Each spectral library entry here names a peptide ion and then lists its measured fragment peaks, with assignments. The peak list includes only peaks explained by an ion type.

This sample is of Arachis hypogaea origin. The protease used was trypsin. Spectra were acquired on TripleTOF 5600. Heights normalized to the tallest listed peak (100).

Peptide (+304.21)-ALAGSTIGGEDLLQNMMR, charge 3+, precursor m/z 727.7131
175.121 (100) [y(1)]
348.256 (31) [a(1)]
376.247 (89) [b(1)]
437.194 (24) [y(3)]
489.336 (92) [b(2)]
534.212 (26) [y(4)-NH3]
551.244 (36) [y(4)]
560.380 (61) [b(3)]
617.391 (94) [b(4)]
679.309 (63) [y(5)]
686.411 (51) [b(5)-H2O]
704.417 (36) [b(5)]
787.458 (96) [b(6)-H2O]
792.390 (27) [y(6)]
793.393 (28) [y(6) isotope]
805.462 (48) [b(6)]
1020.484 (25) [y(8)]
1206.579 (37) [y(10)]
1263.582 (27) [y(11)]
1276.679 (42) [b(11)]
Assignment confidence: very strong